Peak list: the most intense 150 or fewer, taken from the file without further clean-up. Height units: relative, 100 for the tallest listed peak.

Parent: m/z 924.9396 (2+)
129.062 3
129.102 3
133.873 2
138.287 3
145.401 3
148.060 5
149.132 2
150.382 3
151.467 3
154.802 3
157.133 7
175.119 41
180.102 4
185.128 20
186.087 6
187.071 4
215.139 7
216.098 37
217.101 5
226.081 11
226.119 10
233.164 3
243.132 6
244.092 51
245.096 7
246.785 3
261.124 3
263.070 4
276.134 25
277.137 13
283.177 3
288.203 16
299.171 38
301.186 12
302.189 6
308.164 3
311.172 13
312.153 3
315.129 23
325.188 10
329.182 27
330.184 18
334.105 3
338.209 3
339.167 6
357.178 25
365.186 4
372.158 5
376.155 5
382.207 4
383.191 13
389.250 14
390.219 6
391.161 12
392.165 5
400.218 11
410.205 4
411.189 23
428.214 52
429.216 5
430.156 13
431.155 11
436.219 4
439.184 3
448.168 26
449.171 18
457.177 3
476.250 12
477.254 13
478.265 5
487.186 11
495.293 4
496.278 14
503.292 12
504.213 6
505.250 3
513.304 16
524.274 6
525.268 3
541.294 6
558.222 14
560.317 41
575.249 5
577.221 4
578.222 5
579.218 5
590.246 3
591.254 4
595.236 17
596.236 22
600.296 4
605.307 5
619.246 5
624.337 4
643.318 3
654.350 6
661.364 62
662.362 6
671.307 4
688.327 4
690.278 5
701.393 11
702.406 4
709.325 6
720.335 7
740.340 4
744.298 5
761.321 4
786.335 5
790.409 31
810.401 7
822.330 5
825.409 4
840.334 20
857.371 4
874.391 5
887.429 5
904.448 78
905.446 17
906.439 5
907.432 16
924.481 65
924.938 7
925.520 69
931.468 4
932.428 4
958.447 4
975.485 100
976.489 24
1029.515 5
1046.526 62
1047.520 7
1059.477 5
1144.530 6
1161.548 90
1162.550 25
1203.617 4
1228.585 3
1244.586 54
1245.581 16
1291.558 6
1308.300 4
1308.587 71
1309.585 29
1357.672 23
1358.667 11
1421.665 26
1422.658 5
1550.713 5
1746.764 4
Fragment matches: 975.485 -> y9 | 1161.548 -> y11 | 904.448 -> y8 | 1308.587 -> y12 | 1046.526 -> y10 | 661.364 -> y6 | 1244.586 -> y12-CH4SO | 428.214 -> b4 | 244.092 -> internal NE | 560.317 -> y5 | 175.119 -> y1 | 299.171 -> b3 | 216.098 -> internal NT | 790.409 -> y7 | 1309.585 -> y12+i | 329.182 -> internal NTI | 1421.665 -> y13 | 357.178 -> internal NEL | 1162.550 -> y11+i | 976.489 -> y9+i | 411.189 -> b4-NH3 | 315.129 -> internal ANE | 1357.672 -> y13-CH4SO | 185.128 -> b2 | 905.446 -> y8+i | 288.203 -> y2 | 513.304 -> a5 | 1245.581 -> y12-CH4SO+i | 389.250 -> y3 | 311.172 -> internal NTI-H2O | 503.292 -> y4 | 226.081 -> internal NE-H2O | 400.218 -> a4 | 1358.667 -> y13-CH4SO+i | 245.096 -> internal NE+i | 157.133 -> a2 | 810.401 -> b8-CH4SO | 924.938 -> p²⁺ | 215.139 -> internal TI | 186.087 -> internal AN | 541.294 -> b5 | 662.362 -> y6+i | 1144.530 -> y11-NH3 | 243.132 -> internal EL | 524.274 -> b5-NH3 | 504.213 -> internal NELM[Oxidation] | 339.167 -> internal NEL-H2O | 1291.558 -> y12-NH3 | 217.101 -> internal NT+i | 874.391 -> b8 | 1059.477 -> b10 | 786.335 -> b7-NH3 | 429.216 -> b4+i | 1550.713 -> y14 | 376.155 -> internal LM[Oxidation]D | 1422.658 -> y13+i | 887.429 -> y8-NH3 | 688.327 -> b6 | 624.337 -> b6-CH4SO | 671.307 -> b6-NH3 | 857.371 -> b8-NH3 | 187.071 -> internal DA | 263.070 -> internal M[Oxidation]D | 410.205 -> b4-H2O | 334.105 -> internal M[Oxidation]DA | 261.124 -> internal LM[Oxidation]
Best match: LANELM[Oxidation]DAANETGNTIR
Posterior probability: 99%
Alternatives: none close
Mods: oxidation on M6
Elemental formula: C74H125N23O30S
Precursor mass error: -2.0 ppm
Cleavages seen: 15 of 16
Observed mass: 1847.865 Da
Residues whose order the peaks leave open: L1-A2

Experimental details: The material is from Phormidium sp. OSCR. Recorded for this sample: material: cell pellet; treatment: 13C-bicarbonate (2% 13C); setting: stirred photobioreactor, 16:8 h light:dark. Enzyme used for proteolysis: trypsin. Instrument and fragmentation method: Q Exactive, HCD.